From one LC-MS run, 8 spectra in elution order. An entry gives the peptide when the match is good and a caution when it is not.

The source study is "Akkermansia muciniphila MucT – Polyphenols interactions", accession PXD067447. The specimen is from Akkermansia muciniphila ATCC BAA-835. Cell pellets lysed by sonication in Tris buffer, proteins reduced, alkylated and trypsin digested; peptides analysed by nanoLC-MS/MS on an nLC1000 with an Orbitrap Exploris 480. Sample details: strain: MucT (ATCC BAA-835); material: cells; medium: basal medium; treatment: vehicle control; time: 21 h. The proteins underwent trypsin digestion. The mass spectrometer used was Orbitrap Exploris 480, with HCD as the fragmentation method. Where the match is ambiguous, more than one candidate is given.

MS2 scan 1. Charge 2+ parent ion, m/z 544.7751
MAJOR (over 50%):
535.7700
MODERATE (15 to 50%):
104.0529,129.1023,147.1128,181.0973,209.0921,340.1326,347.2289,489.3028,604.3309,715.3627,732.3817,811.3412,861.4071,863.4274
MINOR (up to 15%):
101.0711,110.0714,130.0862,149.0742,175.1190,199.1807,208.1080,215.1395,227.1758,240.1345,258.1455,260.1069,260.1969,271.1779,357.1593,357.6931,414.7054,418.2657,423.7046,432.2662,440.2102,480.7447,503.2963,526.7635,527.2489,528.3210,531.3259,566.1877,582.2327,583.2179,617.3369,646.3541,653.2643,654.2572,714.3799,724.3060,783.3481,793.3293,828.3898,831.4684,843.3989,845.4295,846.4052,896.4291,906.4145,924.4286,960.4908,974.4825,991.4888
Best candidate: QPMQDAASLK
Probability correct: 99%
Marked peaks: {"a1": 101.0711, "imm(M)": 104.0529, "y1-H2O": 129.1023, "y1-NH3": 130.0862, "y1": 147.1128, "b2-H2O": 208.1080, "b2-NH3": 209.0921, "int MQ": 260.1069, "y2": 260.1969, "b3-NH3": 340.1326, "y3": 347.2289, "b3": 357.1593, "y7-H2O(2+)": 357.6931, "y4": 418.2657, "y8-NH3(2+)": 423.7046, "y9(2+)": 480.7447, "y5": 489.3028, "precursor-H2O(2+)": 535.7700, "b5-H2O": 582.2327, "b5-NH3": 583.2179, "y6": 604.3309, "b6-NH3": 654.2572, "y7-H2O": 714.3799, "y7-NH3": 715.3627, "b7-H2O": 724.3060, "y7": 732.3817, "b8-H2O": 811.3412, "y8-NH3": 846.4052, "y8": 863.4274, "b9-H2O": 924.4286, "y9": 960.4908}

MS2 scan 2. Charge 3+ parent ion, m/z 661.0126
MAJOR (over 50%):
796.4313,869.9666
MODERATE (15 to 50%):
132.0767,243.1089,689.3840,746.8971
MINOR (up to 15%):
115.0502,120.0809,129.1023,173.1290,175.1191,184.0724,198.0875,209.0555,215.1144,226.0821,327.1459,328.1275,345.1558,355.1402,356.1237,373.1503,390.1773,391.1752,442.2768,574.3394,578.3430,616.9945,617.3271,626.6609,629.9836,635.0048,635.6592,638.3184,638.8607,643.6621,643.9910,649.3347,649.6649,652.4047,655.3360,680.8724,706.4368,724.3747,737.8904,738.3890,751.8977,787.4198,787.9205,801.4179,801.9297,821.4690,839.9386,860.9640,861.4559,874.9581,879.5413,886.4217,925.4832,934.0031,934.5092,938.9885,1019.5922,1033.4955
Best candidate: NQFVDTEGRIDKFQKR
Probability correct: 99%
Marked peaks: {"imm(F)": 120.0809, "y1": 175.1191, "a2": 215.1144, "b2-NH3": 226.0821, "b2": 243.1089, "b3-NH3": 373.1503, "b3": 390.1773, "y9(2+)": 574.3394, "y4": 578.3430, "y10(2+)": 638.8607, "precursor-NH3(3+)": 655.3360, "y11-NH3(2+)": 680.8724, "y11(2+)": 689.3840, "y5": 706.4368, "y12-H2O(2+)": 737.8904, "y12-NH3(2+)": 738.3890, "y12(2+)": 746.8971, "y13-H2O(2+)": 787.4198, "y13-NH3(2+)": 787.9205, "y13(2+)": 796.4313, "y6": 821.4690, "y14-H2O(2+)": 860.9640, "y14-NH3(2+)": 861.4559, "y14(2+)": 869.9666, "y15-NH3(2+)": 925.4832, "y15(2+)": 934.0031, "y15(2+) 13C": 934.5092}

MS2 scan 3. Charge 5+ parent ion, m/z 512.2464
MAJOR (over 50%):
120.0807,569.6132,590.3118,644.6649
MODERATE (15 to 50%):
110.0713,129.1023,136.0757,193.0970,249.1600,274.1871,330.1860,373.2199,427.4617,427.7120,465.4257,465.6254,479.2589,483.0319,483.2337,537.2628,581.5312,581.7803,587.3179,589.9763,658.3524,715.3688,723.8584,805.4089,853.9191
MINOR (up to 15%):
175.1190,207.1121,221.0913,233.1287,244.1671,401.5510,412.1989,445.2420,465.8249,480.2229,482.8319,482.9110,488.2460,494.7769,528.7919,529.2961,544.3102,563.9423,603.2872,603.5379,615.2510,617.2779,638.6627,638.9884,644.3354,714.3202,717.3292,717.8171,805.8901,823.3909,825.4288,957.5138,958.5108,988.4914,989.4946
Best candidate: FSHNEVHPYDEVDWTRRDVR
Probability correct: 90%
Marked peaks: {"imm(H)": 110.0713, "imm(F)": 120.0807, "imm(Y)": 136.0757, "y1": 175.1190, "a2": 207.1121, "y2": 274.1871, "y7(3+)": 330.1860, "y9(3+)": 401.5510, "y18(5+)": 465.4257, "y18(5+) 13C": 465.6254, "y18(5+) 13C2": 465.8249, "int HNEV": 480.2229, "y19(5+)": 482.8319, "y11(3+)": 482.9110, "y19(5+) 13C": 483.0319, "y19(5+) 13C2": 483.2337, "y7(2+)": 494.7769, "y12(3+)": 537.2628, "y13(3+)": 569.6132, "b5": 615.2510, "b6": 714.3202, "y11(2+)": 723.8584, "y13(2+)": 853.9191}
Another precursor seems to contribute: IYTRFSGYVGGKQVDTPR (4+), giving y3 373.2199, y4 488.2460, y5 587.3179, y6 715.3688, b7 825.4288, y9 957.5138, b8 988.4914

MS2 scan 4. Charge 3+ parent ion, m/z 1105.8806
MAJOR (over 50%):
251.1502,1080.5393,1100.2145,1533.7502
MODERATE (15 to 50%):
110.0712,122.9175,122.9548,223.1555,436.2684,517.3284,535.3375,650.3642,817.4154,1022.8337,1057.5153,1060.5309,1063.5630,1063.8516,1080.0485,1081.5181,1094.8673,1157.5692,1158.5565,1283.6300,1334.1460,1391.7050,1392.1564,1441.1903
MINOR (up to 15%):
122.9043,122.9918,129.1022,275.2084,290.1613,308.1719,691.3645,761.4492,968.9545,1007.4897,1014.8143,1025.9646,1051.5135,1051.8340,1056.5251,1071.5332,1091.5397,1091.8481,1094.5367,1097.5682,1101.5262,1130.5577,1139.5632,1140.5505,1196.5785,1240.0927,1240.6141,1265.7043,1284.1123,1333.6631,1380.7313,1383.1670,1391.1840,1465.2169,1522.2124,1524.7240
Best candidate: HLGKVDTSSMTPPANFHDDYANRPEFLKK
Probability correct: 90%
Marked peaks: {"imm(H)": 110.0712, "y1-H2O": 129.1022, "a2": 223.1555, "b2": 251.1502, "y2": 275.2084, "b3-H2O": 290.1613, "b3": 308.1719, "b4": 436.2684, "b5-H2O": 517.3284, "b5": 535.3375, "b6": 650.3642, "y6": 761.4492, "b19(2+)": 1025.9646, "b10": 1056.5251, "y18-NH3(2+)": 1071.5332, "y18(2+)": 1080.0485, "precursor-NH3(3+)": 1100.2145, "y19(2+)": 1130.5577, "b11-H2O": 1139.5632, "b11-NH3": 1140.5505, "b11": 1157.5692, "y10": 1265.7043, "y23(2+)": 1333.6631, "y11": 1380.7313, "y27-NH3(2+)": 1524.7240}

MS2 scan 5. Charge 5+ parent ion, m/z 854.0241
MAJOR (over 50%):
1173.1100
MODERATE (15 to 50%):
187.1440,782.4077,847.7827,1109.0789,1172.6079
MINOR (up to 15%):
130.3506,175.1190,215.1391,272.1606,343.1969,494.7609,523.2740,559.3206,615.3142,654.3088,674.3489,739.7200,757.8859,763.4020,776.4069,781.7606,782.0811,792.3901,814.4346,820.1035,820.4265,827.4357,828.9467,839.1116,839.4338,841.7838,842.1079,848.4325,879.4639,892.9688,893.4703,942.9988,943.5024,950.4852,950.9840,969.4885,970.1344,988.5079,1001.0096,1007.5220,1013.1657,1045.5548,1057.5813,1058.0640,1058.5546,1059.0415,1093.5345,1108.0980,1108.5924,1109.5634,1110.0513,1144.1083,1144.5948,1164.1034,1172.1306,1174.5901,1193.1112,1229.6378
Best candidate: LSDEDRAWLEEHKEVIGKPIAEWSSMPSGPVAEEMKGK
Probability correct: 60%
Marked peaks: {"y9(2+)": 494.7609, "y10(2+)": 523.2740, "y12(2+)": 615.3142, "y7": 792.3901, "b25(3+)": 969.4885, "y9": 988.5079, "b26(3+)": 1013.1657, "y10": 1045.5548, "b29(3+)": 1093.5345, "y12": 1229.6378}
Another precursor seems to contribute: TIGATTLDEYRKYIEKDAALER (3+), giving y1 175.1190, b2 215.1391, b3 272.1606, b4 343.1969, y5 559.3206, y6 674.3489

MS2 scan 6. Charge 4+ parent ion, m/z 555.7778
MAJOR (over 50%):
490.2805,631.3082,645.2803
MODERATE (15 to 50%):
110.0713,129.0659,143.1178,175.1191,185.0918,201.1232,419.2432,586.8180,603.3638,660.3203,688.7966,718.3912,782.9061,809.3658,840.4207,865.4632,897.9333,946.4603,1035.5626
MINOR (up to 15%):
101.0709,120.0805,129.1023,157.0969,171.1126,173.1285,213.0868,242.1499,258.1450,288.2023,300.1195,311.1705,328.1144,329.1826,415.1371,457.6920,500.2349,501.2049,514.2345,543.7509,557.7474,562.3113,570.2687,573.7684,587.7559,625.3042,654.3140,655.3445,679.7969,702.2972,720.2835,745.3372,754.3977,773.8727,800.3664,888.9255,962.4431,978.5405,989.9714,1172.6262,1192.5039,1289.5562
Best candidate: AGLSPDDGPTHHGLFDIAMIR
Probability correct: 99%
Marked peaks: {"a2": 101.0709, "imm(H)": 110.0713, "imm(F)": 120.0805, "b2": 129.0659, "int GL-CO": 143.1178, "int SP-CO": 157.0969, "int GL": 171.1126, "int LS-CO": 173.1285, "y1": 175.1191, "int SP": 185.0918, "int LS": 201.1232, "int PD": 213.0868, "b3": 242.1499, "int GLS": 258.1450, "y2": 288.2023, "int SPD": 300.1195, "b4-H2O": 311.1705, "int PDD": 328.1144, "b4": 329.1826, "y3": 419.2432, "y4": 490.2805, "y10(2+)": 586.8180, "y5": 603.3638, "y17(3+)": 631.3082, "y11(2+)": 655.3445, "y18(3+)": 660.3203, "y6": 718.3912, "y13(2+)": 754.3977, "y14(2+)": 782.9061, "b16-H2O(2+)": 800.3664, "b16(2+)": 809.3658, "y15(2+)": 840.4207, "y7": 865.4632, "y16-H2O(2+)": 888.9255, "y16(2+)": 897.9333, "y17(2+)": 946.4603, "y8": 978.5405, "y18(2+)": 989.9714, "y9": 1035.5626, "y10": 1172.6262}

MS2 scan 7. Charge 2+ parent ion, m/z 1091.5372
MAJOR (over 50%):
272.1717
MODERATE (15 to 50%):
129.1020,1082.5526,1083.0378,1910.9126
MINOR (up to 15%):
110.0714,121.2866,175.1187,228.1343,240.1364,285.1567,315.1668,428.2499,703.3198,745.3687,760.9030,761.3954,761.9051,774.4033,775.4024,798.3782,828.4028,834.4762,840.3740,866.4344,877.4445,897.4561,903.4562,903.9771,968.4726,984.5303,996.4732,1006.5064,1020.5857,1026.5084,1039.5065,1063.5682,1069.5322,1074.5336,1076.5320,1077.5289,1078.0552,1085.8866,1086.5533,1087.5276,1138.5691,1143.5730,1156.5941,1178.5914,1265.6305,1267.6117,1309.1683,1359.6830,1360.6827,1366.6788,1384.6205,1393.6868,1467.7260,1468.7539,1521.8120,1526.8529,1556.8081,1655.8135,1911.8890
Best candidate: GINLEGMTVEVAKHMNADPR
Probability correct: 90%
Marked peaks: {"imm(H)": 110.0714, "y1": 175.1187, "int IN": 228.1343, "y2": 272.1717, "b3": 285.1567, "int EVAK": 428.2499, "y6": 703.3198, "b8-H2O": 798.3782, "y15(2+)": 828.4028, "y7": 840.3740, "b9-H2O": 897.4561, "y8": 968.4726, "y18(2+)": 1006.5064, "b10-H2O": 1026.5084, "y9": 1039.5065, "precursor-H2O(2+)": 1082.5526, "precursor-NH3(2+)": 1083.0378, "y10": 1138.5691, "b11": 1143.5730, "y11": 1267.6117, "y12": 1366.6788, "y13": 1467.7260, "y15": 1655.8135, "b18": 1910.9126}

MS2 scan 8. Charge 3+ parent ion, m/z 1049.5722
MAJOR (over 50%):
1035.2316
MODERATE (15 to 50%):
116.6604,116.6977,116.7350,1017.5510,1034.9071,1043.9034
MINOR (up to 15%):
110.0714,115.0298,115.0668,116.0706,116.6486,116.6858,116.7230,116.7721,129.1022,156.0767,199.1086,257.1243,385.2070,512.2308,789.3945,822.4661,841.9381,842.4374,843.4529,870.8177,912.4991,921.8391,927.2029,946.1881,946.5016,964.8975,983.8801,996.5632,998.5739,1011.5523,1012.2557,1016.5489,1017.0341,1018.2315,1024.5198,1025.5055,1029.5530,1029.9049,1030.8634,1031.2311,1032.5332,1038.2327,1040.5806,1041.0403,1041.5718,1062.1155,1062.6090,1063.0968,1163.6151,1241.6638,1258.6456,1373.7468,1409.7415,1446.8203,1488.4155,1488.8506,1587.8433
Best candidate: TPLPENTRDNALGFRLILSSERPAIPTAP
Probability correct: 60%
Marked peaks: {"y1": 116.0706, "b2": 199.1086, "y4": 385.2070, "b15(2+)": 841.9381, "b15(2+) 13C": 842.4374, "b17-NH3(2+)": 946.5016, "y19-NH3(2+)": 996.5632, "b18(2+)": 1011.5523, "b9": 1024.5198, "precursor-NH3(3+)": 1043.9034, "y20(2+)": 1062.1155, "y20(2+) 13C": 1062.6090, "y26-NH3(2+)": 1409.7415, "y14-H2O": 1446.8203}